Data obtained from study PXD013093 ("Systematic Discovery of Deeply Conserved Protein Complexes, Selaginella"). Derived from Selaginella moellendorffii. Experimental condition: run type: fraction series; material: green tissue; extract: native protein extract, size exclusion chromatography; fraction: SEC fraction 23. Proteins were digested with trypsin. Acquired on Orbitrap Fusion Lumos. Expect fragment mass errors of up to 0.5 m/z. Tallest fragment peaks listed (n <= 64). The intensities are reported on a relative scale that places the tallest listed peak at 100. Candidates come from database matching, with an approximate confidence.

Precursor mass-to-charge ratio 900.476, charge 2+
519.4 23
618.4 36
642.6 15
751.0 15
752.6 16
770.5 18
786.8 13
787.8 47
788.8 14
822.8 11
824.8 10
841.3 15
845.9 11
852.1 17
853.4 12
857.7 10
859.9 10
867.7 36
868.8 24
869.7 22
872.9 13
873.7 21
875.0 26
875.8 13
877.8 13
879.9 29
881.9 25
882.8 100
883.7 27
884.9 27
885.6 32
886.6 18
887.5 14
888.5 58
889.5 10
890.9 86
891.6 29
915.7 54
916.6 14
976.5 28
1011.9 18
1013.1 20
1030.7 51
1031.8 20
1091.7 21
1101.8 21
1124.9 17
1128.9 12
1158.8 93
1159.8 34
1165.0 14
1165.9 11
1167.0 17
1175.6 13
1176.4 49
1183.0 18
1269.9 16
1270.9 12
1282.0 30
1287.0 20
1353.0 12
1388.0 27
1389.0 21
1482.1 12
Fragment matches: 519.4 y5, 618.4 y6, 915.7 y9, 1030.7 y10, 1101.8 y11, 1158.8 y12, 1388.0 y14, 751.0 y15 2+, 642.6 b6, 770.5 b8, 885.6 b9, 1282.0 b13, 1353.0 b14, 752.6 b8-H2O, 867.7 b9-H2O, 857.7 a9, 891.6 p-H2O 2+, 868.8 b9-H2O 13C, 886.6 b9 13C, 916.6 y9 13C, 1031.8 y10 13C, 1159.8 y12 13C, 1389.0 y14 13C
Proposed sequence: VTVITQGADPTVVAEDGK, confident, 99%
Mods: none
Chemical formula: C77H130N20O29
Calculated monoisotopic mass: 1798.9313 Da
Matched intensity: 41%
Observed mass: 1798.937 Da
Order taken from the database: V1-V3, T5-Q6, P10-V12, E15-K18